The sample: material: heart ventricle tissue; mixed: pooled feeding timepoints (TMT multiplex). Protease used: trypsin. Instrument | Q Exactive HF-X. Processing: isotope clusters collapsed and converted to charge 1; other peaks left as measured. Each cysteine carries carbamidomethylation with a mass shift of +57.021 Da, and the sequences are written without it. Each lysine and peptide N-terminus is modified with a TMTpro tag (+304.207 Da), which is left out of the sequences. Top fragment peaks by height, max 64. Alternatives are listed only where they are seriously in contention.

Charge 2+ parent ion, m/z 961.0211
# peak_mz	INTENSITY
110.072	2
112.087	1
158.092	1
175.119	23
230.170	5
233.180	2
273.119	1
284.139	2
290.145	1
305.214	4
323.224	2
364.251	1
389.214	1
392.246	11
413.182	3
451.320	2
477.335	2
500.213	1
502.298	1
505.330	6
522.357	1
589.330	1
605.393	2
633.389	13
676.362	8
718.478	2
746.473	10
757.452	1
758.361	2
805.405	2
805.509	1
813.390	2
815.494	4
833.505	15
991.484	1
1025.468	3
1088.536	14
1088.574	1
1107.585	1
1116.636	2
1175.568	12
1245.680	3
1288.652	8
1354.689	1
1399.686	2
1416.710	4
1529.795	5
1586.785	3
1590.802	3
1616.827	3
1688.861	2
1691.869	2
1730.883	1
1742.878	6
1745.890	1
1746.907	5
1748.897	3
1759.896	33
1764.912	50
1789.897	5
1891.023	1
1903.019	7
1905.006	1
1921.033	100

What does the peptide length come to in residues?
14 residues in total.

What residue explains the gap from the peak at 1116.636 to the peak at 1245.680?
gap=129.044; residue=glutamate (E); residue mass=129.043

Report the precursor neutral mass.
The m/z less the proton mass (1.00728), all multiplied by 2, is 1920.028 Da.

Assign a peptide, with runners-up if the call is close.
SLQLSPWESSIVDR (prob. 0.99)

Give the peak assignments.
112.087 → imm(R-NH3)
158.092 → y1-NH3
175.119 → y1
273.119 → y2-NH3
290.145 → y2
305.214 → tag ion
364.251 → a1
389.214 → y3
392.246 → b1
413.182 → int PWE
477.335 → a2
500.213 → int SPWE
502.298 → y4
505.330 → b2
589.330 → y5
605.393 → a3
633.389 → b3
676.362 → y6
718.478 → a4
746.473 → b4
805.405 → y7
805.509 → a5
815.494 → b5-H2O
833.505 → b5
991.484 → y8
1088.536 → y9
1116.636 → b7
1175.568 → y10
1245.680 → b8
1288.652 → y11
1399.686 → y12-NH3
1416.710 → y12
1529.795 → y13
1746.907 → b13
1921.033 → p